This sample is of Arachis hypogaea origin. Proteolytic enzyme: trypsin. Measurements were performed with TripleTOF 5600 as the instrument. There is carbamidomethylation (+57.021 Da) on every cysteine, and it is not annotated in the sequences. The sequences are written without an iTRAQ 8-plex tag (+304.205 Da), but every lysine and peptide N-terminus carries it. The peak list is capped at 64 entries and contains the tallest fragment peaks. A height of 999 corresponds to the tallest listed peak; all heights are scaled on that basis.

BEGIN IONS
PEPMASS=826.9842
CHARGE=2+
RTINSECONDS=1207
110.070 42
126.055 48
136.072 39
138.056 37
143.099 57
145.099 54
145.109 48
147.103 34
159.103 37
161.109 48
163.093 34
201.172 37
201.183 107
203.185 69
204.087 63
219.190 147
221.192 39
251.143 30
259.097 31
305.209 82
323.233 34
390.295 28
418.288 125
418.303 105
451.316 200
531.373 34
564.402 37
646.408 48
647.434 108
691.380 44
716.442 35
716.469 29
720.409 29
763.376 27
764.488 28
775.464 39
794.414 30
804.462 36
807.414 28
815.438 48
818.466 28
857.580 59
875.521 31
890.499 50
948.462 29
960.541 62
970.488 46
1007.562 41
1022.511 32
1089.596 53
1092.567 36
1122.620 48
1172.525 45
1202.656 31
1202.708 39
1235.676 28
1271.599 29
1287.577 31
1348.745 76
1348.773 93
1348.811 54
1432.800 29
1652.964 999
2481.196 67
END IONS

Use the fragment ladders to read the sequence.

The precursor, m/z 826.9842 with charge state 2+, has neutral mass 1651.954 Da.

y series from the C-terminal end, starting value H2O + H+ (19.018):
y1 451.316: +432.298 = K(+304.21)
y2 564.402: +113.086 = L/I
y4 764.488: +200.086 = possibly A + E
y6 1007.562: +243.074 = possibly D + Q, or E + N
y8 1235.676: +228.114 = possibly D + L/I, or E + V
From the end of the y ladder to the whole peptide (MH+): 417.29 = L/I with the terminal +304.21

b ions: N-terminus first, starting mass one proton (1.007):
b1 418.303: +417.296 = L/I with the terminal +304.21
b2 531.373: +113.070 = L/I
b3 646.408: +115.035 = D
b4 775.464: +129.056 = E
b6 960.541: +185.077 = possibly A + N, or G + Q
b8 1202.656: +242.115 = possibly E + L/I, or N + Q
MH+ minus water minus the last b ion: 432.29 = K(+304.21)

Joining the ladders at b 775.464 and y 764.488: 114.02 = N
Joining the ladders at b 960.541 and y 764.488: 71.06 = A
Joining the ladders at b 960.541 and y 564.402: 129.03 = E

Sequence matched: LLDENAELK (theoretical mass 1651.961 Da). These steps cannot tell L from I.

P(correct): 0.99
Fragment matches:
451.316	y1
564.402	y2
764.488	y4
1007.562	y6
1235.676	y8
418.303	b1
531.373	b2
646.408	b3
775.464	b4
960.541	b6
1202.656	b8
390.295	a1
818.466	prec-NH3²⁺
1652.964	prec